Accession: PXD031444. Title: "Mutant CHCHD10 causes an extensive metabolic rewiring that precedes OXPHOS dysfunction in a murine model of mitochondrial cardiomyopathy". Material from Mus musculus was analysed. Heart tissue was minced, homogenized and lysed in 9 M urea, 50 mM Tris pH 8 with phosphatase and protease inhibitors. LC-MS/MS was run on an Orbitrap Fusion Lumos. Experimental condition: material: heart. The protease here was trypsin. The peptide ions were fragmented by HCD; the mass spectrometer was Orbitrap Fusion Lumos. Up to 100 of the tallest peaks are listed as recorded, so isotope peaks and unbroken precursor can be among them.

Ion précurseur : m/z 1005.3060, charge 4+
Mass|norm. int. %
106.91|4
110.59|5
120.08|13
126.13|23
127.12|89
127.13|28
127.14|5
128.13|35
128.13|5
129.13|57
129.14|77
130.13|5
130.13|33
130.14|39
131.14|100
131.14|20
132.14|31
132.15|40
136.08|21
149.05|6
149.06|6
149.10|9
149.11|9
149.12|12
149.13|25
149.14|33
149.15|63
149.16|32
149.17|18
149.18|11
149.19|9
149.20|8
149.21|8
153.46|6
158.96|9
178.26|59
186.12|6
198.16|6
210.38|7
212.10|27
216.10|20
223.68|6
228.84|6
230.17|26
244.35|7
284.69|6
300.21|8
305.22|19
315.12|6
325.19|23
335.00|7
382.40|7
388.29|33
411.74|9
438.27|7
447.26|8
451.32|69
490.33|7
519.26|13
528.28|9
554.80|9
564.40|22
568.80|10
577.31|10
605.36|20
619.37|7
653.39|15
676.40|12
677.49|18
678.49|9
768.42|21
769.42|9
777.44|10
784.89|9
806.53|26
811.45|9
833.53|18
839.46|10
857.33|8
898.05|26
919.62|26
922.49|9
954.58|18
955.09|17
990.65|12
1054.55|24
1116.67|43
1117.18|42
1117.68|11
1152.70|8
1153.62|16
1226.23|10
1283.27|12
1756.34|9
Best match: YGK(+304.21)DATNVGDEGGFAPNILENK(+304.21)EALELLK(+304.21) - almost certain, 99%
Elemental formula: C161[13C]21H292N38[15N]6O56
Explained intensity: 66%
Backbone bonds with an ion: 16 of 28
Species: Mus musculus
Ion assignments: 120.08 = imm. F | 126.13 = tag reporter | 127.12 = tag reporter | 127.13 = tag reporter | 127.14 = tag reporter | 128.13 = tag reporter | 128.13 = tag reporter | 129.13 = tag reporter | 129.14 = tag reporter | 130.13 = tag reporter | 130.13 = tag reporter | 130.14 = tag reporter | 131.14 = tag reporter | 131.14 = tag reporter | 132.14 = tag reporter | 132.15 = tag reporter | 136.08 = imm. Y | 305.22 = cleaved tag | 325.19 = int(PNI) | 438.27 = int(PNIL) | 451.32 = y1 | 519.26 = b7-NH3++ | 564.40 = y2 | 568.80 = b8-NH3++ | 577.31 = b8++ | 605.36 = int(GK(+304.21)D) | 619.37 = int(K(+304.21)DA) | 653.39 = b3 | 676.40 = int(ENK(+304.21)) | 677.49 = y3 | 678.49 = y3 iso1 | 768.42 = b4 | 769.42 = b4 iso1 | 784.89 = b13++ | 806.53 = y4 | 833.53 = y9++ | 839.46 = b5 | 898.05 = y10++ | 919.62 = y5 | 922.49 = b6-H2O | 954.58 = y11++ | 955.09 = y11++ iso1 | 990.65 = y6 | 1054.55 = b7 | 1116.67 = y14++ | 1117.18 = y14++ iso1 | 1117.68 = y14++ iso2 | 1153.62 = b8